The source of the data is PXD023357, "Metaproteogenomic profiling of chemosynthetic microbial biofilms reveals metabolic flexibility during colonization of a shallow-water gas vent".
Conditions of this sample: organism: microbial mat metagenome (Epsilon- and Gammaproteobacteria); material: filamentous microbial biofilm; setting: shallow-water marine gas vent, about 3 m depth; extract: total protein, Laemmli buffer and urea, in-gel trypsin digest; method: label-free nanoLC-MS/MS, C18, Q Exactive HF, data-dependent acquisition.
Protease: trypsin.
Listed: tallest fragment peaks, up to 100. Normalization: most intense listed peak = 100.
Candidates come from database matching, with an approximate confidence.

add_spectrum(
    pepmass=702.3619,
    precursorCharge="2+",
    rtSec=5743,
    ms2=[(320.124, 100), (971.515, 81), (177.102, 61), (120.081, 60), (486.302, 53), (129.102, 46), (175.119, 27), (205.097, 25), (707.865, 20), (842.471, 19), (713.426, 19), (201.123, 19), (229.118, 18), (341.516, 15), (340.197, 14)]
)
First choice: GFDIEELNPNKK
Reliability: 0.99
Other contenders: none in contention
Modified residues: none | Precursor error: +0.0 ppm | Intensity explained: 89% | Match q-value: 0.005 | Residues the ladder does not order: G1-F2, L7-N8, P9-K12
Labelled peaks: 320.124 -> b3, 971.515 -> y8, 177.102 -> a2, 120.081 -> Imm-F, 486.302 -> y4, 129.102 -> y1-H2O, 205.097 -> b2, 842.471 -> y7, 713.426 -> y6, 201.123 -> int. DI-CO, 229.118 -> int. DI, 340.197 -> int. PNK